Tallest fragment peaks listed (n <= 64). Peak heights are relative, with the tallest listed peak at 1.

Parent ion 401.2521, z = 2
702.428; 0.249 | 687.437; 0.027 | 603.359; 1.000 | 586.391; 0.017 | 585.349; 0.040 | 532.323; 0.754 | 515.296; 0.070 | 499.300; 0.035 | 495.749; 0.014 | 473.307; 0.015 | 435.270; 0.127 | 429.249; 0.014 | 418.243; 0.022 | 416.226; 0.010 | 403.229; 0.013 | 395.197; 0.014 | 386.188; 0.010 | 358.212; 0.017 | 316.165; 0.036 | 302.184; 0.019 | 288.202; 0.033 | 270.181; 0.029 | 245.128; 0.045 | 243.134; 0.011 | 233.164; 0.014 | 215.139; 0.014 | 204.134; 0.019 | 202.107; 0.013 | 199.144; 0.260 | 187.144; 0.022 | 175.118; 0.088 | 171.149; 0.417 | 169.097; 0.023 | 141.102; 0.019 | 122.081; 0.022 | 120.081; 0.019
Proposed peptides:
#1 VVAPFIR | confident
PTMs: none
Precursor mass error: -1.5 ppm
Explained intensity: 91%
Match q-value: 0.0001
Source protein: S-ribosylhomocysteine lyase (luxS, P65329)
Protein positions: 16-22
Organism: Staphylococcus aureus
Neutral mass: 800.490 Da
Order taken from the database: none
Annotated peaks:
mz,ion
175.118,y1
288.202,y2
435.270,y3
532.323,y4
603.359,y5
302.184,y5++
702.428,y6
199.144,b2
270.181,b3
418.243,y3-NH3
515.296,y4-NH3
171.149,a2
141.102,AP-CO internal
169.097,AP internal
245.128,PF internal
316.165,APF internal
358.212,PFI internal
429.249,APFI internal
120.081,F immonium

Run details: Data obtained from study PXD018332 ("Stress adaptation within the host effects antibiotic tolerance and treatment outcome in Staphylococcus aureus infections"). The sample analysed here came from Staphylococcus aureus. Experimental condition: extract: insoluble protein fraction, trypsin digest. Enzymatic digestion was performed using trypsin. The mass spectrometer used for acquisition was Q Exactive.